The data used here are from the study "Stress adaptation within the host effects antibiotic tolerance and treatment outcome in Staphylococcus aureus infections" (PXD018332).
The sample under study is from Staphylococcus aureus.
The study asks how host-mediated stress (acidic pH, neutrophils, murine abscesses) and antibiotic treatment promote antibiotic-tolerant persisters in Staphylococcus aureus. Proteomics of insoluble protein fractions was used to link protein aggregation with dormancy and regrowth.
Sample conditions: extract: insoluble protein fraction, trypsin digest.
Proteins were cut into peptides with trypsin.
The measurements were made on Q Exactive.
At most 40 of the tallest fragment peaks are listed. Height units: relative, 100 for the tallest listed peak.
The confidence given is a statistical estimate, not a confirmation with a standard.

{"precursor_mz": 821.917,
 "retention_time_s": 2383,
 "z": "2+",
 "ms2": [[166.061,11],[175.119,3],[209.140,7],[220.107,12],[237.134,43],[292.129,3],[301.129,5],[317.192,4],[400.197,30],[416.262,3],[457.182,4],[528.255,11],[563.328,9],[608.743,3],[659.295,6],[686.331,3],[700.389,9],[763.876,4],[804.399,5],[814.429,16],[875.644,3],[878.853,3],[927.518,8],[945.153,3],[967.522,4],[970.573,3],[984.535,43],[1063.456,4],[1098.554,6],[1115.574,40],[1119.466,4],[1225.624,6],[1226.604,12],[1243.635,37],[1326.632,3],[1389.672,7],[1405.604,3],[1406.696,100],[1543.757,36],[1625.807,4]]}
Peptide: VHYQMGLNHFVAAR
Posterior probability: 99%
Could also be: none in contention
Elemental formula: C74H111N23O18S | Calculated monoisotopic mass: 1641.8198 Da | Explained intensity: 85% | Backbone bonds with an ion: 12 of 13 | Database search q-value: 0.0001
Fragment annotation: 175.119 = y1; 209.140 = a2; 237.134 = b2; 292.129 = YQ internal; 301.129 = HY internal; 317.192 = y3; 400.197 = b3; 416.262 = y4; 528.255 = b4; 563.328 = y5; 659.295 = b5; 700.389 = y6; 814.429 = y7; 927.518 = y8; 984.535 = y9; 1098.554 = y10-NH3; 1115.574 = y10; 1226.604 = y11-NH3; 1243.635 = y11; 1326.632 = b11; 1389.672 = y12-NH3; 1406.696 = y12; 1543.757 = y13